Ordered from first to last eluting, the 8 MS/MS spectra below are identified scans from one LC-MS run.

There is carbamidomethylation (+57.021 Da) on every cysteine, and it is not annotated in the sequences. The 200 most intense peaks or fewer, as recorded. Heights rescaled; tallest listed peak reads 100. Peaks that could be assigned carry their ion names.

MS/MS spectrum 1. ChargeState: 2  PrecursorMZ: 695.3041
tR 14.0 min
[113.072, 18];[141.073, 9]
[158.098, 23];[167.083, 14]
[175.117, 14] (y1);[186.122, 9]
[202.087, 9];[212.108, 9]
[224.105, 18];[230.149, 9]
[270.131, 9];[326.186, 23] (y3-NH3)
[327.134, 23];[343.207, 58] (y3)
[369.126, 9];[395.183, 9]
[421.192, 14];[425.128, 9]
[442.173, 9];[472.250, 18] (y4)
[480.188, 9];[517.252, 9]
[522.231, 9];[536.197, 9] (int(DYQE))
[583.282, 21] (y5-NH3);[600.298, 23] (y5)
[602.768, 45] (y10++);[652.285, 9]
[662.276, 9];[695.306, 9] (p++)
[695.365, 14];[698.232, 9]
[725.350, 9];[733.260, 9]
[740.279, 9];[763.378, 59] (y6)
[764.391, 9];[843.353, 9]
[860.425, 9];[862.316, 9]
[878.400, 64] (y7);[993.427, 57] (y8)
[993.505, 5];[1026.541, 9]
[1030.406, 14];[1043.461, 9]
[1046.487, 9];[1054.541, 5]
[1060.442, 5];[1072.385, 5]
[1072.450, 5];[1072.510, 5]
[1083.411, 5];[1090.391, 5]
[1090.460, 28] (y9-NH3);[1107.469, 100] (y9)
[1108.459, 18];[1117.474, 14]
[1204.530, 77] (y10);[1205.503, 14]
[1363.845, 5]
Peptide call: NAPNDDYQEPAR
Confidence: 99%
Error: -1.5 ppm
Cleavages seen: 9 of 11
Observed mass: 1388.594 Da

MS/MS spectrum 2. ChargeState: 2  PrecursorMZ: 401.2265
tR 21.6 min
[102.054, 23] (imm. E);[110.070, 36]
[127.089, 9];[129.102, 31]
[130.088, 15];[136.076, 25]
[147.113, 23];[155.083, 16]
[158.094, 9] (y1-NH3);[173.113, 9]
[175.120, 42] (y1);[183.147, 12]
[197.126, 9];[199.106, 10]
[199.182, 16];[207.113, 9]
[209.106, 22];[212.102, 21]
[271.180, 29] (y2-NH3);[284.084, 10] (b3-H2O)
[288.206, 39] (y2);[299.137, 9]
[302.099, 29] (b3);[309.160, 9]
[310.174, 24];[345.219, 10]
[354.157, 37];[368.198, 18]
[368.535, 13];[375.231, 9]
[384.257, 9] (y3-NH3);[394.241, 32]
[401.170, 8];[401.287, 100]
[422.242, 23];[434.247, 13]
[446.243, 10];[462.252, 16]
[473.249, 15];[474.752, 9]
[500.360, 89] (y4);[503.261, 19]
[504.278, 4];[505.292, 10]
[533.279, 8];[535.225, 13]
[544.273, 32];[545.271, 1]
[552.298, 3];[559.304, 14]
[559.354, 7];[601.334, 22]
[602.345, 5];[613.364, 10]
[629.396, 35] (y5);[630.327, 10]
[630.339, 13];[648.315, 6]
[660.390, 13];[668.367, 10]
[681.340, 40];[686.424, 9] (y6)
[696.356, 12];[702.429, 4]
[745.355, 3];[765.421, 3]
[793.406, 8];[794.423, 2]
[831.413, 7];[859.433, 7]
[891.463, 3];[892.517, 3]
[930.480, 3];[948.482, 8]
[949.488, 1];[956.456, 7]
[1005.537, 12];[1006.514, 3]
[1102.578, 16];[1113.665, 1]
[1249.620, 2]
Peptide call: DGEVLLR
Confidence: 95%
Error: -1.0 ppm
Cleavages seen: 5 of 6
Observed mass: 800.438 Da

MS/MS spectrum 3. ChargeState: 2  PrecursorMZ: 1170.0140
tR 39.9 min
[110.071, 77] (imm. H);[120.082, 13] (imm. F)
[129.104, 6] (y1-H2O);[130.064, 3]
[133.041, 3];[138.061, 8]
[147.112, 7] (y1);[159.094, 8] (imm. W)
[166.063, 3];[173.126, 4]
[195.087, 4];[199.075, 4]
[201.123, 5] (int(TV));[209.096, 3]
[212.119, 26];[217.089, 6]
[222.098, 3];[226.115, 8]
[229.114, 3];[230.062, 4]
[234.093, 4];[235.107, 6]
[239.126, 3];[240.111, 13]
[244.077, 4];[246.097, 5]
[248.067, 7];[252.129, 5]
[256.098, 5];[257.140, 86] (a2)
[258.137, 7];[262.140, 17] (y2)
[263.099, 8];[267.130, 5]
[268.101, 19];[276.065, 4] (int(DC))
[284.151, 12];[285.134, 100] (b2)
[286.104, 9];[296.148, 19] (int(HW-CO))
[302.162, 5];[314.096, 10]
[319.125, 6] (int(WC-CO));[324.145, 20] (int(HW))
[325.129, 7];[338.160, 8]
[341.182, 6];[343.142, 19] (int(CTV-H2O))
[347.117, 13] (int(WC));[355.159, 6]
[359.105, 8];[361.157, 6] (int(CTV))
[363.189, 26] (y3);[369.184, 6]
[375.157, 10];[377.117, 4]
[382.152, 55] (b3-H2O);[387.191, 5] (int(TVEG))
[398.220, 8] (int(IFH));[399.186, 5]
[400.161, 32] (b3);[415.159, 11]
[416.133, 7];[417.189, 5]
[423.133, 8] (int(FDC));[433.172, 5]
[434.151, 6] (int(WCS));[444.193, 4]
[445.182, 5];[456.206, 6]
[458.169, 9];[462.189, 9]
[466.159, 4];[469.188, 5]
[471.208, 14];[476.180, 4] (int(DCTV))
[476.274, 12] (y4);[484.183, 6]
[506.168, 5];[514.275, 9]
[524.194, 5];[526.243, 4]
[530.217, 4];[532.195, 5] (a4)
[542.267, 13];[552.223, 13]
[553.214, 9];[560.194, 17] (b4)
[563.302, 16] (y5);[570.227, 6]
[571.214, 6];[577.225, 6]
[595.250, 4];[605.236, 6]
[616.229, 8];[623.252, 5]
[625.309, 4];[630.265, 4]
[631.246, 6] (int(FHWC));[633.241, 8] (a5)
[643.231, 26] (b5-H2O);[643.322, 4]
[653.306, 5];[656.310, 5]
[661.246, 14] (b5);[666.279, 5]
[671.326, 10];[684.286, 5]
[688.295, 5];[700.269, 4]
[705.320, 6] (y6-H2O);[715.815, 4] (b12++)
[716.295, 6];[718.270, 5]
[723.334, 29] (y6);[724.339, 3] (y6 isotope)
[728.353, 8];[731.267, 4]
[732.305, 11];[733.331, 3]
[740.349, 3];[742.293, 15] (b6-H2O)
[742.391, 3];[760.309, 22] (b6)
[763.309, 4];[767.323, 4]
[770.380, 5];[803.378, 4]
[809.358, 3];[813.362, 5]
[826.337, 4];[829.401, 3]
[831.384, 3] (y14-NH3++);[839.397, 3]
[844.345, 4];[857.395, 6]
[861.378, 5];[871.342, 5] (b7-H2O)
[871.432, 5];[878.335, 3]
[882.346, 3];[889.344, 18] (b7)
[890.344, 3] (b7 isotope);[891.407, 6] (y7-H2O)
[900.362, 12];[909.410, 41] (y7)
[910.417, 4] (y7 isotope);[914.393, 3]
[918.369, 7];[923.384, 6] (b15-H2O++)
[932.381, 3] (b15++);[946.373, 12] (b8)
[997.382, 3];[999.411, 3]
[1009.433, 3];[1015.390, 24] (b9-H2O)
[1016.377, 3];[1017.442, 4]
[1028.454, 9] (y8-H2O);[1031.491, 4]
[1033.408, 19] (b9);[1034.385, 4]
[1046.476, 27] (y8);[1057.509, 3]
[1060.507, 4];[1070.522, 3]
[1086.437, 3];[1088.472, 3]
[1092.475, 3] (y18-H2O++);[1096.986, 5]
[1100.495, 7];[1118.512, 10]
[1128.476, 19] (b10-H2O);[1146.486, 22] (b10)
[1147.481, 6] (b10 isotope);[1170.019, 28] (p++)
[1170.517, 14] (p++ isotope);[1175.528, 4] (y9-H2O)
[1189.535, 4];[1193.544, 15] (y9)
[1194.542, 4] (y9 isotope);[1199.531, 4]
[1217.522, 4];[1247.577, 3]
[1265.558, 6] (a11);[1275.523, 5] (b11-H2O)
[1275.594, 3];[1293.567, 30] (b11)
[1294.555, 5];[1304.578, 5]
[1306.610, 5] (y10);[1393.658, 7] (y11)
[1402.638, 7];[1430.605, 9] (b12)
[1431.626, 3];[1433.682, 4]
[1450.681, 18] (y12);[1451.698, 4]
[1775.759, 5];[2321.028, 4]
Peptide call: HFDCTVEGSIFHWCSLTDK
Confidence: 99%
Error: -0.5 ppm
Cleavages seen: 17 of 18
Observed mass: 2338.013 Da

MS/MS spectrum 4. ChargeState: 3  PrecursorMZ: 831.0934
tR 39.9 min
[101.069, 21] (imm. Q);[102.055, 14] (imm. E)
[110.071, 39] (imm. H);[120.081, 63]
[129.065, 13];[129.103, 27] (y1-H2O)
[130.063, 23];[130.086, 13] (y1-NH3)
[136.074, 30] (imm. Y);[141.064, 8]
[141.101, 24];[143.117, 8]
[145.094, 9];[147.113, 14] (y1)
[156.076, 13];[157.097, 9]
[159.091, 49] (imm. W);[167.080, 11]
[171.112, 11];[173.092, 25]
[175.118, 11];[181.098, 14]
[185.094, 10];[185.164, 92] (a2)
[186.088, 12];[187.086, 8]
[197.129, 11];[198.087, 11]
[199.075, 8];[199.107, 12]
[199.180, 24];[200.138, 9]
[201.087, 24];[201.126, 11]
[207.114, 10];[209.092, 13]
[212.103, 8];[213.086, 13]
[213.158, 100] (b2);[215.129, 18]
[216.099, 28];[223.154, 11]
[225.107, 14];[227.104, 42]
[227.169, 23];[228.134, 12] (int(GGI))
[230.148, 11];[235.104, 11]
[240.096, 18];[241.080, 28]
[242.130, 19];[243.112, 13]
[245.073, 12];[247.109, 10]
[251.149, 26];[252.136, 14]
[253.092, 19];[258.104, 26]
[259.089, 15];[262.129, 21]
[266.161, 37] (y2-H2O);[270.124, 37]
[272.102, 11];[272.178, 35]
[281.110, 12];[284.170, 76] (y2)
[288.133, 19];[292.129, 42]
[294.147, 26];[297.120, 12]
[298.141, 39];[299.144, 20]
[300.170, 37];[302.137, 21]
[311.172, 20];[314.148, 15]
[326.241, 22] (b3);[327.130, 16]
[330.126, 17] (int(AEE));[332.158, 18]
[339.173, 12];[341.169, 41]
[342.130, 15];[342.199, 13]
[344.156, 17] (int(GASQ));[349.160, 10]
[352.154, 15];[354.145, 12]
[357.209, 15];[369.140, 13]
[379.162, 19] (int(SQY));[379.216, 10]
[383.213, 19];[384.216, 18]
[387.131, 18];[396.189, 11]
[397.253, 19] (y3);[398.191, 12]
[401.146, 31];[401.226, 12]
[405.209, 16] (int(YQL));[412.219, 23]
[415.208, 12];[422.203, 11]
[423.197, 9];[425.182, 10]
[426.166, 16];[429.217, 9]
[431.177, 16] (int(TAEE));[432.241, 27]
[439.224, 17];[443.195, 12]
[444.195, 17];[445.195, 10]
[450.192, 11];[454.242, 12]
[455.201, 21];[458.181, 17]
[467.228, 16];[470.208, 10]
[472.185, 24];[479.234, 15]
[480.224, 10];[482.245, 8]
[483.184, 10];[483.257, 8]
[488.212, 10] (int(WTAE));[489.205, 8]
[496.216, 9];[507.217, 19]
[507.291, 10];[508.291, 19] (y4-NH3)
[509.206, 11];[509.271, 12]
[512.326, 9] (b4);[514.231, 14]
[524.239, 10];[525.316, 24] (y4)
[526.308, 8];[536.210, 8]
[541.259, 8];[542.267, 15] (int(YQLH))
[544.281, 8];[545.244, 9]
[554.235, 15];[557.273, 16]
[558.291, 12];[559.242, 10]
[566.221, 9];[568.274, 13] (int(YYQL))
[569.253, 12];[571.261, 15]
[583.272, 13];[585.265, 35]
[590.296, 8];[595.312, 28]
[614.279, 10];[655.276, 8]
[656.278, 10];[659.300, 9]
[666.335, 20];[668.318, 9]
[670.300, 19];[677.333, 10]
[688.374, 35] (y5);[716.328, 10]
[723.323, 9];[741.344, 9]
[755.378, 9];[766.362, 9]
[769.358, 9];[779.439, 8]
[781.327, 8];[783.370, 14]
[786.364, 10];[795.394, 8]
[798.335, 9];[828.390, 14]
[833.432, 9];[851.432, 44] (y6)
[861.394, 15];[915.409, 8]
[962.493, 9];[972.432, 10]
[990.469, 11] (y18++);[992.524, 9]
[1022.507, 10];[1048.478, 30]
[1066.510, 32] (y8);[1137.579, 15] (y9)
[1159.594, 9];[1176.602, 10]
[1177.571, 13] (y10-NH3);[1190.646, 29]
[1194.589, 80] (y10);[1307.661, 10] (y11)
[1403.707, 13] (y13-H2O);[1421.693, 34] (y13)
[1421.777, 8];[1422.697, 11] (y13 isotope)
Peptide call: LVLWTAEEQGGIGASQYYQLHK
Confidence: 99%
Error: +1.6 ppm
Cleavages seen: 14 of 21
Observed mass: 2490.258 Da

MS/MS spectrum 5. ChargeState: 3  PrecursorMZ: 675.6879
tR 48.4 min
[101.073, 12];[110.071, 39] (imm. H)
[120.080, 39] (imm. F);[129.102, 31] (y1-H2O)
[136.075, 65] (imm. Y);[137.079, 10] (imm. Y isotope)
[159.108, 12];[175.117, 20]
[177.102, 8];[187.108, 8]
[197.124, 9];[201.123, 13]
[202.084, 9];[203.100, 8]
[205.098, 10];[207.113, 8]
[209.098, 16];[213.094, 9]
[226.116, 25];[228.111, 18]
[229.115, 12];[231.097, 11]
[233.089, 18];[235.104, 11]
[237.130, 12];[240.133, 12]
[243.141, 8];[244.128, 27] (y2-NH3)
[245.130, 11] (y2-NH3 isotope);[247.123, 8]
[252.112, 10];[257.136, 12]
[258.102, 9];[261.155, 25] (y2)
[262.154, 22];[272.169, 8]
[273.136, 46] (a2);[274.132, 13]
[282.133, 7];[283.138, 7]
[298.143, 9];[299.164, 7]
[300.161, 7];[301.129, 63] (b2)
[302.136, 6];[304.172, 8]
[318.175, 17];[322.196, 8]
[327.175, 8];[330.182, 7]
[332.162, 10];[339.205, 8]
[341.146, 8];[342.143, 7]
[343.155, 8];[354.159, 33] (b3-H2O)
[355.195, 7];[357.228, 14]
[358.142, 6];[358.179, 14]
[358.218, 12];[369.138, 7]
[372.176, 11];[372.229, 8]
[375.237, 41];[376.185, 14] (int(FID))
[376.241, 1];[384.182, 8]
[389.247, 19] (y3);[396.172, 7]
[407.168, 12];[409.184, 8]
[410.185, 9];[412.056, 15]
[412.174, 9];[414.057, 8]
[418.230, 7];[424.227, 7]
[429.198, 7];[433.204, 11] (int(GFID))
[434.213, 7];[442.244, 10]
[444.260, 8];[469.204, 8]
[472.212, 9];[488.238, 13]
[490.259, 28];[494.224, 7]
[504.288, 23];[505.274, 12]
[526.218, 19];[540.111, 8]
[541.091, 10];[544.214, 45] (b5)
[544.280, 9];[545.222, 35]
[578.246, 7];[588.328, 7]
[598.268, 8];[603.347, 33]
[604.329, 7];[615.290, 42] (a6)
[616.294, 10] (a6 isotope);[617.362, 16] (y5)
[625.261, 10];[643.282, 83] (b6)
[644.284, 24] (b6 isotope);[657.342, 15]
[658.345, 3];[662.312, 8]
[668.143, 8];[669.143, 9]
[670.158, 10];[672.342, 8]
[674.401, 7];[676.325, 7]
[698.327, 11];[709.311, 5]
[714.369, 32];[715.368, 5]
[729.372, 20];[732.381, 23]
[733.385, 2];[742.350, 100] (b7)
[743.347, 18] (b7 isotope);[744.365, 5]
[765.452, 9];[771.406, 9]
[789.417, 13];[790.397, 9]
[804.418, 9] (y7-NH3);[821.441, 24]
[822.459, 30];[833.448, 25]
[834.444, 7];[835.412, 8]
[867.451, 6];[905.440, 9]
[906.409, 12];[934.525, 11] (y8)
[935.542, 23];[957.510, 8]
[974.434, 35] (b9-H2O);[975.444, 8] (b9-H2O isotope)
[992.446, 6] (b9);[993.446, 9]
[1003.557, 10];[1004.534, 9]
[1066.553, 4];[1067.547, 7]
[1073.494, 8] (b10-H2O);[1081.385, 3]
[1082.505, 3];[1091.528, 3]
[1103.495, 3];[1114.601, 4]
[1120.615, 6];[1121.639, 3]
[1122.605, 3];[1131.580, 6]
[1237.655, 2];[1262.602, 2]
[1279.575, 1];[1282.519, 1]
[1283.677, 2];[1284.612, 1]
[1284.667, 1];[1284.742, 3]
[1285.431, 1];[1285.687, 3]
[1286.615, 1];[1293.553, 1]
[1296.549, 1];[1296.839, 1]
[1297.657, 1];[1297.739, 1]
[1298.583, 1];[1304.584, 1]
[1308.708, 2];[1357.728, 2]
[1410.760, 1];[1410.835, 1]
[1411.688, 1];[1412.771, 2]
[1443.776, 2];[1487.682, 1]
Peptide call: HYAGDVVYSVIGFIDKNK
Confidence: 99%
Error: +2.5 ppm
Cleavages seen: 9 of 17
Observed mass: 2024.042 Da

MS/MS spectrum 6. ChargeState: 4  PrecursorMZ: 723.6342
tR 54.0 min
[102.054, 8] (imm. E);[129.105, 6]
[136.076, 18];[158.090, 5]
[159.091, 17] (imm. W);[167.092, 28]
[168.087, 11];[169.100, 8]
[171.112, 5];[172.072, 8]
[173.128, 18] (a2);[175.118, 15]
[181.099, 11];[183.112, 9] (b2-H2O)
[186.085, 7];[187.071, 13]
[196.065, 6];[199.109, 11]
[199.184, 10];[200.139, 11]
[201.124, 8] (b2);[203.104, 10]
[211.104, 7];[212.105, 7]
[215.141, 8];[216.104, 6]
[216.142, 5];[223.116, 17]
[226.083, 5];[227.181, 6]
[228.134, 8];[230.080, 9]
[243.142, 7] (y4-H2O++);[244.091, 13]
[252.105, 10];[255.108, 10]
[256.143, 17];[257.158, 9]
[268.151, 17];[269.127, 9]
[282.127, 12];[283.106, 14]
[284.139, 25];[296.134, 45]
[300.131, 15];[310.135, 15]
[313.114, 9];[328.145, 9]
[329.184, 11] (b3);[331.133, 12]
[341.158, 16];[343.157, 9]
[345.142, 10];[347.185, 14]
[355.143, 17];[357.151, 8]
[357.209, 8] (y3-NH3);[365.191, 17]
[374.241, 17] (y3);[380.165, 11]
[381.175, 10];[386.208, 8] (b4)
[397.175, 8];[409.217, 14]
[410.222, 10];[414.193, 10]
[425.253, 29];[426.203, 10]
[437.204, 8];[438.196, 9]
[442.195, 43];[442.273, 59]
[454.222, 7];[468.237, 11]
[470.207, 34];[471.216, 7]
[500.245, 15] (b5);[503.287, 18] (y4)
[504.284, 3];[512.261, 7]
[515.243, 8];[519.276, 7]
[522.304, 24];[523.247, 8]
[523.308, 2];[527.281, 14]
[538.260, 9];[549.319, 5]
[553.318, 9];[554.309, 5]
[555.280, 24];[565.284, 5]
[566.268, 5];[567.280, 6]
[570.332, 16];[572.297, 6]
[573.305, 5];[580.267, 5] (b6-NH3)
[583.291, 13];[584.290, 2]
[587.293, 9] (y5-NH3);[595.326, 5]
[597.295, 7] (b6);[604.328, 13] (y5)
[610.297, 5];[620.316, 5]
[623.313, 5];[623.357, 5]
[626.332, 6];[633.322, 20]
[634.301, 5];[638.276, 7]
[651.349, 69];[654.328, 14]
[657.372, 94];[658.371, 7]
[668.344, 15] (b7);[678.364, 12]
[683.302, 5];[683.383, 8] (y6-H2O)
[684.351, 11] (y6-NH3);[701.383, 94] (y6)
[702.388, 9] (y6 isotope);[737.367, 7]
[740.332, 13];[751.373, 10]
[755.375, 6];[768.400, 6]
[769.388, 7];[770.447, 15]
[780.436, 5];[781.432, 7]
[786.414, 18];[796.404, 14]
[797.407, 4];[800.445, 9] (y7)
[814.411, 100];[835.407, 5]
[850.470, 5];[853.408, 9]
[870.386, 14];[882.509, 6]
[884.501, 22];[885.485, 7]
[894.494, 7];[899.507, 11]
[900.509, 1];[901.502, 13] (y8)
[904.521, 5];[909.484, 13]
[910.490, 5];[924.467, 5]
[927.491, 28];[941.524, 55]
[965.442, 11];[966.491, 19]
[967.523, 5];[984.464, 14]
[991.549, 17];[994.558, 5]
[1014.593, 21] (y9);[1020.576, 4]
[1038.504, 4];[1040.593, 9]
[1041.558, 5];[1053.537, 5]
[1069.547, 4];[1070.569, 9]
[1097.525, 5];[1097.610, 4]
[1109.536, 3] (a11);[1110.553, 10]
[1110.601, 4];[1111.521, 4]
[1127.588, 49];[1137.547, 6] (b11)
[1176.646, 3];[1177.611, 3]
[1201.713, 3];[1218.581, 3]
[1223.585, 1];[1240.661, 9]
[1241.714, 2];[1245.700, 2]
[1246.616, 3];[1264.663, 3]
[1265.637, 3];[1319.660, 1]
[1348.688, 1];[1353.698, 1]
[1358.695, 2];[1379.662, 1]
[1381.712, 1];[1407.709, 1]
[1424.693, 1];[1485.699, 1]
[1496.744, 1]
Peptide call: SLQGNPAPWGELATDNIILTVPTENLK
Confidence: 90%
Error: +0.0 ppm
Cleavages seen: 14 of 26
Observed mass: 2890.508 Da

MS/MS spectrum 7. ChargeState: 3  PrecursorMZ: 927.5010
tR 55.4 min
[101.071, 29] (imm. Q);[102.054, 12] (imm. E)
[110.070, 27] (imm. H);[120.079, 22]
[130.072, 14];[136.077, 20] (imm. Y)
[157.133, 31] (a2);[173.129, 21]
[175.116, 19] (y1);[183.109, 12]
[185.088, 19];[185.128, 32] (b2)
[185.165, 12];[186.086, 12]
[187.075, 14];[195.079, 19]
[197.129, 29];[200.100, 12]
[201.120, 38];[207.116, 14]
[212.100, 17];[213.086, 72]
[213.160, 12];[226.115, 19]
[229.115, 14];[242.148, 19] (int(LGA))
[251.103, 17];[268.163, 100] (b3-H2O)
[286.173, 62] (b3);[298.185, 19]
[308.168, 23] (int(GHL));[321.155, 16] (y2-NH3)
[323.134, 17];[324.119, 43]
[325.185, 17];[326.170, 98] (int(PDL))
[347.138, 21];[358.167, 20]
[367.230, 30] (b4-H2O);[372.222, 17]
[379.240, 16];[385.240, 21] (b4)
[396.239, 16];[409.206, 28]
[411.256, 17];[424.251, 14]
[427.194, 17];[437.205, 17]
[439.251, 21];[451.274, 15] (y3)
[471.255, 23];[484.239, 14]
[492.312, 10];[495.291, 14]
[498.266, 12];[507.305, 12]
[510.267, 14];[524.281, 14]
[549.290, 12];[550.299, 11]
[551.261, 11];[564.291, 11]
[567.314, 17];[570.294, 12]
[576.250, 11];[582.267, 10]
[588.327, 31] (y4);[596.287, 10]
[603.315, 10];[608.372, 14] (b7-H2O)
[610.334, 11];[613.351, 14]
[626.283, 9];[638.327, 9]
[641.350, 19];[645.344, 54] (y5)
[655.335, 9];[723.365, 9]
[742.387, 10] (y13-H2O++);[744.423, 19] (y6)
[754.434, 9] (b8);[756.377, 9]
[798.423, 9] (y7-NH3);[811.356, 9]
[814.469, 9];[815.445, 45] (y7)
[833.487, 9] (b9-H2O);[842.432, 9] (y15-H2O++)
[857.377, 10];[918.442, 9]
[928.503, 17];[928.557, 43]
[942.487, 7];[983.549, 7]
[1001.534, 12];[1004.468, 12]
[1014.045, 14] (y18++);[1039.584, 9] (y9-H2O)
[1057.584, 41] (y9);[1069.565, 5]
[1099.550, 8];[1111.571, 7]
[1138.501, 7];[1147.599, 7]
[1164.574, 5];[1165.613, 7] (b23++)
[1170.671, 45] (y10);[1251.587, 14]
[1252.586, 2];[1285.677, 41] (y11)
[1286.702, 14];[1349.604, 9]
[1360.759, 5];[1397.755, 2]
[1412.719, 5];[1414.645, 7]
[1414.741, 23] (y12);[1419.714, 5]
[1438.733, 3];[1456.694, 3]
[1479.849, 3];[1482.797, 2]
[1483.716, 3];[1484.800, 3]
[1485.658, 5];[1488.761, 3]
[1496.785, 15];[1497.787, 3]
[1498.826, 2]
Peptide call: ALTVLGAQPDLLSSEDLELAVGHLYR
Confidence: 99%
Error: +2.0 ppm
Cleavages seen: 14 of 25
Observed mass: 2779.481 Da

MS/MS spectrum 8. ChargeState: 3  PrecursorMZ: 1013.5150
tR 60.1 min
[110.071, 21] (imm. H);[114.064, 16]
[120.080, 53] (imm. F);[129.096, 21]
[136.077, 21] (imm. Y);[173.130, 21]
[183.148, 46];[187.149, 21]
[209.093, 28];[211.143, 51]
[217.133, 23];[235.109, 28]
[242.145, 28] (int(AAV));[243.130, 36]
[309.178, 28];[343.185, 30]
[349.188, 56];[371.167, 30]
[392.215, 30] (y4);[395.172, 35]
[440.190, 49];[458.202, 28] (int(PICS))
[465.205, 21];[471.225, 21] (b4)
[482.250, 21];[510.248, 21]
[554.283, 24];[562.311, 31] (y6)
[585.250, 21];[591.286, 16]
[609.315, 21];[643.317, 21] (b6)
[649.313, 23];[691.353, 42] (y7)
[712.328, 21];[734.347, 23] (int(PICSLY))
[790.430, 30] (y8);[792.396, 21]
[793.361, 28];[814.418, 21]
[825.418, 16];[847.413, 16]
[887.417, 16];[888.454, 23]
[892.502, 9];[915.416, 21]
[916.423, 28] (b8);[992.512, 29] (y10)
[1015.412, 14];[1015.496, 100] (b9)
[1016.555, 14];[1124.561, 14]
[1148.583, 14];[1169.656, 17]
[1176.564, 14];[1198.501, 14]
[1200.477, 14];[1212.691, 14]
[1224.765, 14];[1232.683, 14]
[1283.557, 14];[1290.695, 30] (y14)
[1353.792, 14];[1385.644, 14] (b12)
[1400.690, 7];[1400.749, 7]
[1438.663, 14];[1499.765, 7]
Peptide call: HFSVTACLVPICSLYGAAVTTVEGIGSTK
Confidence: 90%
Error: -0.7 ppm
Cleavages seen: 11 of 28
Observed mass: 3037.523 Da

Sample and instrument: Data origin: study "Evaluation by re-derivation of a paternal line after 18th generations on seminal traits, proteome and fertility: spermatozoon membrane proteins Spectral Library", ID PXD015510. Sample from Oryctolagus cuniculus cuniculus. The study asks whether 18 generations of selection for daily growth in a paternal rabbit line changed seminal traits, seminal plasma and sperm proteome, and fertility, comparing two groups re-derived from vitrified embryos. This dataset is the spectral library for spermatozoon membrane proteins, built from a pool of all membrane samples. Sample details: strain: paternal line R; material: spermatozoa. Digest: trypsin. For these measurements the instrument was TripleTOF 5600.